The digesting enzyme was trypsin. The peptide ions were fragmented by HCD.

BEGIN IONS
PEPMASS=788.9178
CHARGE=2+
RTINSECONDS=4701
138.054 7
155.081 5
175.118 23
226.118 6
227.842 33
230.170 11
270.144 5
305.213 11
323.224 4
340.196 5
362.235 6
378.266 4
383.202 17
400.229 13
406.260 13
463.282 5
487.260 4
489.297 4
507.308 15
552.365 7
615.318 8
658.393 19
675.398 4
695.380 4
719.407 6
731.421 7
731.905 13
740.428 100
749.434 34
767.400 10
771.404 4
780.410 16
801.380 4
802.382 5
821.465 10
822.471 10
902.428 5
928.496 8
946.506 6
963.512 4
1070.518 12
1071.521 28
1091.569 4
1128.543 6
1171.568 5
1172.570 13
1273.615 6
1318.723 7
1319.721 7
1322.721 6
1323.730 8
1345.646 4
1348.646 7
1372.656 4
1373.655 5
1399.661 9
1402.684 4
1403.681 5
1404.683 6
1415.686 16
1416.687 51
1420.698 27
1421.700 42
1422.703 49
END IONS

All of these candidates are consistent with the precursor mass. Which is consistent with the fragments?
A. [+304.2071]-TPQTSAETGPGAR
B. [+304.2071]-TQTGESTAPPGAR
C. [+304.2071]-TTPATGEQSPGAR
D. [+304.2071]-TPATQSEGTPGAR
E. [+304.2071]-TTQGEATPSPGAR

The answer is C, [+304.2071]-TTPATGEQSPGAR.

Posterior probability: 99%
Matched peaks: y1 175.118, y4 400.229, y5 487.260, y6 615.318, y8 801.380, y9 902.428, y11 1070.518, y12 1171.568, b1 406.260, b2 507.308, b4 675.398, y4-NH3 383.202, b2-H2O 489.297, a1 378.266, tag ion 305.213, y8 iso1 802.382